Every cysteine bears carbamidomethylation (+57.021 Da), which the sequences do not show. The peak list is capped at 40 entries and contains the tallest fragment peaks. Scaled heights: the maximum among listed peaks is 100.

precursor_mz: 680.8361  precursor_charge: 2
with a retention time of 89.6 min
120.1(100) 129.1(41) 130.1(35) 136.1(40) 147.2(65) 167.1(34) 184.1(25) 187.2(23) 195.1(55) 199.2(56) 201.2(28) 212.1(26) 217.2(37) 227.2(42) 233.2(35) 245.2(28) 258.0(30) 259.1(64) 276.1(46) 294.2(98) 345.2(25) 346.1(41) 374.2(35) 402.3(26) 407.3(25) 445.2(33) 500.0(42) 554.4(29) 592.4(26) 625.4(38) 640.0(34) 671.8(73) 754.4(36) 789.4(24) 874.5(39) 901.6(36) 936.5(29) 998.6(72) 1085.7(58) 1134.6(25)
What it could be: {"QM[Oxidation]SPFEAFIFK": 0.99}
Modified residues: oxidation on M2 | Molecular formula: C65H93N13O17S | Mass error: +3.2 ppm | Protein match: Uncharacterized protein (SPN3US_0077, G5DEH0) | Order not shown by the fragments: Q1-M2
Peak assignments:
Imm-F	120.1
y1-H2O	129.1
y1	147.2
b2-H2O	258.0
b2-NH3	259.1
b2	276.1
y2	294.2
b3-H2O	345.2
b3-NH3	346.1
y3	407.3
y8^2	500.0
y4	554.4
y5	625.4
parent-H2O^2	671.8
y6	754.4
b7-H2O	789.4
y7	901.6
b8-H2O	936.5
y8	998.6
y9	1085.7

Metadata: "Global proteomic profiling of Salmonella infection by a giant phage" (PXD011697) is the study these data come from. The sample is from Salmonella phage SPN3US. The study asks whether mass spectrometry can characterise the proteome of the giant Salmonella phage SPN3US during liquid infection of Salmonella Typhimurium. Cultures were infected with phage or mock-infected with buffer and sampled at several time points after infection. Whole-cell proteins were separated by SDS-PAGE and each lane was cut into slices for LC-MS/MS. Conditions of this sample: material: cells; medium: M9CA medium with glucose. The enzyme used for digestion was trypsin. Spectrometer: Orbitrap Fusion Lumos. Fragment m/z values are accurate only to about 0.5.